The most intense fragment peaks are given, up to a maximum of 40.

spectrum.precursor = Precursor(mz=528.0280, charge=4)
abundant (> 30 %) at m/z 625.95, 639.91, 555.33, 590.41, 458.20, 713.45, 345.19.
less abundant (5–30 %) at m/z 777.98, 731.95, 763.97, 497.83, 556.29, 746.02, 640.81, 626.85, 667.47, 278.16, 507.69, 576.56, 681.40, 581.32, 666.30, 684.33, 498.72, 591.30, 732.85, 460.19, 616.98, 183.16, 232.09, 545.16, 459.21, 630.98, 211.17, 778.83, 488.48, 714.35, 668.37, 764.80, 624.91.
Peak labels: y2 232.09, y5^2 278.16, y3 345.19, b4 or y4 458.20, b5 545.16, y5 555.33, y5 isotope 556.29, b10-18^2 581.32, b10^2 590.41, b11-18^2 630.98, b11^2 639.91, y6-18 666.30, y6 684.33, b12^2 713.45, b13^2 777.98
Matches:
- RVSDSFFRPSVM[Oxidation]EPILGR, confident, 99%
Chemical formula: C93H149N27O27S
Monoisotopic mass: 2108.0837 Da
Share of listed intensity explained: 52%

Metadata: The study covers Rattus norvegicus and Mus musculus. Fragment tolerance: 0.5 m/z.